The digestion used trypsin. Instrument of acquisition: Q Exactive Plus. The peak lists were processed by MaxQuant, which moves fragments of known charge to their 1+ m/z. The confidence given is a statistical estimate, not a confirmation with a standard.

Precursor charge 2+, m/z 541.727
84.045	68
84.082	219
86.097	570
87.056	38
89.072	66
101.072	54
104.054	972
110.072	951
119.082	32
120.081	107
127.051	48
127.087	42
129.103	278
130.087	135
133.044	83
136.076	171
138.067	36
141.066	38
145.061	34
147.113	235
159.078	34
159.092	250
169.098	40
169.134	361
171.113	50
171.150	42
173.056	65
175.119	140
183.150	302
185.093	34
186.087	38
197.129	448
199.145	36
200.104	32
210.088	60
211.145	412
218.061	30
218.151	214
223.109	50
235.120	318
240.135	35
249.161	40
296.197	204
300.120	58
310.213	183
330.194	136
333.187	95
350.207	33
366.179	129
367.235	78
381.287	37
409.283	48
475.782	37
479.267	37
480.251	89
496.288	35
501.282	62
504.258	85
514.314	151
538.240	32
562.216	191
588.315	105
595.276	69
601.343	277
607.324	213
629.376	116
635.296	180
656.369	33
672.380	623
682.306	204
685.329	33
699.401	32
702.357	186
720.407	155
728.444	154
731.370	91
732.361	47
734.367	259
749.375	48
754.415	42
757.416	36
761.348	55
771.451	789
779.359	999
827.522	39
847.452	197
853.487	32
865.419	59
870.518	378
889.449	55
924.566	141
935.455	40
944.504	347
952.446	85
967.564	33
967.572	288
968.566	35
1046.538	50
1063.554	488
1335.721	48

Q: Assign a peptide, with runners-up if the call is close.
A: GDMPSDFDAK
Confidence in the match: 0.99

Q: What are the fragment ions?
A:
84.08	imm(K-NH3)
104.05	imm(M)
120.08	imm(F)
129.10	y1-H2O
130.09	y1-NH3
145.06	a2
147.11	y1
173.06	b2
218.15	y2
480.25	y4
595.28	y5
682.31	y6
761.35	y7-H2O
779.36	y7

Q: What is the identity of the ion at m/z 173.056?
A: m/z 173.056 = b2; the first 2 residues (GD), charge 1+.